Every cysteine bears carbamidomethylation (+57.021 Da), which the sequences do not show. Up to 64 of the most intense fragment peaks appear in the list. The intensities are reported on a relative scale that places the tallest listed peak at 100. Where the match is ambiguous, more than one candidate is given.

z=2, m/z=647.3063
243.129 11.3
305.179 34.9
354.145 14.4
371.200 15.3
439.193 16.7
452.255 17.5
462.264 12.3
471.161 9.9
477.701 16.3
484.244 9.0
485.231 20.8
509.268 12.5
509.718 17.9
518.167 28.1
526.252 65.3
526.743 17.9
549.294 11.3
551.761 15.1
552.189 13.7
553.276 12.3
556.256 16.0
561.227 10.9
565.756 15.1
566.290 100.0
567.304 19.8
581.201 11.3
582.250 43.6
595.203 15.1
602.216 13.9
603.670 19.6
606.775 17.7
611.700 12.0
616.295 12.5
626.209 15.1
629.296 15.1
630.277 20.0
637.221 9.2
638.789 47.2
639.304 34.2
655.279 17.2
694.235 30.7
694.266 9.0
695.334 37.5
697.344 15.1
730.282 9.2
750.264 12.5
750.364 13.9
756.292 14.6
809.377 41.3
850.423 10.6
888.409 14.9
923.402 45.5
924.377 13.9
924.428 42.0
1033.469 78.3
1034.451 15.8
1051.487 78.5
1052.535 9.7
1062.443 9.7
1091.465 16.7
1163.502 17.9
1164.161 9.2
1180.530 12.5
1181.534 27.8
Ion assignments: y3 at 305.179, y4 at 452.255, y5 at 509.268, y6 at 566.290, y7 at 695.334, y8 at 809.377, y10 at 1051.487, y10 2+ at 526.252, y11 at 1180.530, b4 at 485.231, y10-H2O at 1033.469, y10-NH3 at 1034.451, y11-NH3 at 1163.502, b5-NH3 at 582.250, precursor-NH3 2+ at 638.789
Putative peptide: IEQNNEGGFTGK (0.99)
Error: -1.3 ppm; Explained intensity: 44%; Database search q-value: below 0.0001; Order not fixed by the main ion series: Q3-N4, T10-K12

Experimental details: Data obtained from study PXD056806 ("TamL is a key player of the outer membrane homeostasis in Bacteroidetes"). The biological source of the sample is Flavobacterium johnsoniae. Outer membrane or OMV proteins digested by FASP with trypsin; nanoLC (C18 Aurora 25 cm, 60 min gradient) on timsTOF Pro with DDA-PASEF. Recorded for this sample: medium: CYE medium. Proteolytic enzyme: trypsin. Spectra from timsTOF Pro.